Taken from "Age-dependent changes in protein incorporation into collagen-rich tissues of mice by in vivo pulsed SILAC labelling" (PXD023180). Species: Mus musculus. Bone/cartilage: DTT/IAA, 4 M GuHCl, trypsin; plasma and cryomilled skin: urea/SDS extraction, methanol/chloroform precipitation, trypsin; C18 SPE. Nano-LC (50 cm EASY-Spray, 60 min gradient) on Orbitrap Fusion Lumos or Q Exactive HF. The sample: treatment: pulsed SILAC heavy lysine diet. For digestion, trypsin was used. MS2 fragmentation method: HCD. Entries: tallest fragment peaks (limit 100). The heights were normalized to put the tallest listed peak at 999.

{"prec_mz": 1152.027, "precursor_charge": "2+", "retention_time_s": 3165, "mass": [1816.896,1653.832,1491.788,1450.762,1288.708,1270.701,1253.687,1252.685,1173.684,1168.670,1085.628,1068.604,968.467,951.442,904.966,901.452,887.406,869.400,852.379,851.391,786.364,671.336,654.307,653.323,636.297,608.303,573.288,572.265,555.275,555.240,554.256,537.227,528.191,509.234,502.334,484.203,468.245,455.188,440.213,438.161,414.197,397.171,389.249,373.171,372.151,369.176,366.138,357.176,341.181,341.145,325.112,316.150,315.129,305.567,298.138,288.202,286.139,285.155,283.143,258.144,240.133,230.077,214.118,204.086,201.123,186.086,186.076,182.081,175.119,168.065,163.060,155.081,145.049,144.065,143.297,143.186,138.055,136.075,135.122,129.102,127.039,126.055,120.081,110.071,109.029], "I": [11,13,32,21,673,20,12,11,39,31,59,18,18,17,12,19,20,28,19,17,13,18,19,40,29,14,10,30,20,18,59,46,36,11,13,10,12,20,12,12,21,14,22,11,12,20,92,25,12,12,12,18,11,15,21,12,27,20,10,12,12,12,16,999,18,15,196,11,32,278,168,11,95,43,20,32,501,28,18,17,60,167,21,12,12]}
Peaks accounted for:
175.119  y1
288.202  y2
389.249  y3
502.334  y4
286.139  b3
357.176  b4
258.144  a3
138.055  HexNAc fragment
144.065  HexNAc fragment
168.065  HexNAc-2H2O
186.076  HexNAc-H2O
204.086  HexNAc
366.138  HexHexNAc
528.191  Hex2HexNAc
1085.628  Y0
1288.708  Y1
1491.788  Y2
1653.832  Y3
First choice: DGLALN[Glycan:HexNAc2Hex5]LTLR at M+1
Conf.: highly likely, 90%
Molecular formula: C93H160N16O50
Bond coverage: 6 of 9
Order not shown by the fragments: D1-L3, L5-N6